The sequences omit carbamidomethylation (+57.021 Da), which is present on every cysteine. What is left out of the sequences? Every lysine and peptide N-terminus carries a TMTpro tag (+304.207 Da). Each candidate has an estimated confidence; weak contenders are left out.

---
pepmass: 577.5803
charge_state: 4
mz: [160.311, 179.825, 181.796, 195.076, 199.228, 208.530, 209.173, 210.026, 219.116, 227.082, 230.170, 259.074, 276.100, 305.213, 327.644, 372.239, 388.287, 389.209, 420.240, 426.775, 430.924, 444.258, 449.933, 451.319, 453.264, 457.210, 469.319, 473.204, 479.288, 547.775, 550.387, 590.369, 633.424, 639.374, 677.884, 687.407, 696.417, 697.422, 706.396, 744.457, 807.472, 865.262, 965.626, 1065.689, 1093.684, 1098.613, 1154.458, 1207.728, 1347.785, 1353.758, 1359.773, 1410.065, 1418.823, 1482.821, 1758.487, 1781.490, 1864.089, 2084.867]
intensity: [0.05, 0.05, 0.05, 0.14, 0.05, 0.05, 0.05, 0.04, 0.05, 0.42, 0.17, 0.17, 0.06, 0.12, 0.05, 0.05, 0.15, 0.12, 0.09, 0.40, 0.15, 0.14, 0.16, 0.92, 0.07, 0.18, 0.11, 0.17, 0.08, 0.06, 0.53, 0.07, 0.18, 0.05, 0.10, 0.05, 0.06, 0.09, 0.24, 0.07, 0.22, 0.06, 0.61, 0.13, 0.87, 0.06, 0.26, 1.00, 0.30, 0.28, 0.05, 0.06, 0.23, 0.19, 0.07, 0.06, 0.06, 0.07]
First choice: DKLQNM[Oxidation]GAQM[Oxidation]VK (99%)
PTMs: oxidation on M6 and oxidation on M10
Theoretical neutral mass: 2306.2908 Da
Precursor error: +0.6 ppm
Matched intensity: 61%
Backbone bonds with an ion: 11 of 11
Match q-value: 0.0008
Neutral mass: 2306.292 Da
Residues whose order the peaks leave open: none
Peak labels: {"internal-QM[Oxidation]": 276.10, "whole tag": 305.21, "b1": 420.24, "b2++": 426.78, "y1": 451.32, "y2": 550.39, "y3-CH4SO": 633.42, "b6++": 677.88, "y3": 697.42, "b7++": 706.40, "y4-H2O": 807.47, "b3": 965.63, "a4": 1065.69, "b4": 1093.68, "b5": 1207.73, "b7-CH4SO": 1347.79, "b8-CH4SO": 1418.82, "b8": 1482.82}

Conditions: The peptides come from proteins digested with trypsin. Data were collected on Orbitrap Exploris 480. Multiply charged fragments may be listed at their singly charged m/z, since the data were charge-deconvoluted.